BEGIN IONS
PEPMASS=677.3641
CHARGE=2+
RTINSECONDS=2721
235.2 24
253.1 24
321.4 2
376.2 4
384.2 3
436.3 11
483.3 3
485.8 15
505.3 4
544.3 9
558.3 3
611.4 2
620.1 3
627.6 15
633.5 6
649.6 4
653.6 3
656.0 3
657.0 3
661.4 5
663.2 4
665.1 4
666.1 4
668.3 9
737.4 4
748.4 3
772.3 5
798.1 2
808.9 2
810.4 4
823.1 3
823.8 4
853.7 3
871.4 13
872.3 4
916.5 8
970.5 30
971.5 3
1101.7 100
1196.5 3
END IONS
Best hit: (+229.16)-SQVPMVVMPH (99%)
Modifications: a TMT 6/10/11-plex tag on the N-terminus
Theoretical neutral mass: 1352.7148 Da
Mass error: -0.8 ppm
Bond coverage: 5 of 9
Protein: Acylamino-acid-releasing enzyme (Apeh, Q8R146)
Precursor neutral mass: 1352.714 Da
Stretches of unproven order: S1-V3, P4-M5, P9-H10
Fragment annotation: 235.2 = y2-H2O+, 253.1 = y2+, 384.2 = y3+, 483.3 = y4+, 544.3 = b3+, 668.3 = precursor-H2O++, 772.3 = b5+, 810.4 = y7+, 871.4 = b6+, 872.3 = b6+ isotope, 970.5 = b7+, 971.5 = b7+ isotope, 1101.7 = b8+

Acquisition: Species in the dataset: Homo sapiens and Mus musculus. Recorded for this sample: material: sorted blood reticulocytes; method: TMT multiplexed, SPS-MS3 with FAIMS; fraction: BPRP fraction 07. Proteins were cut into peptides with trypsin. The method of fragmentation was CID. Fragment m/z values are accurate only to about 0.5.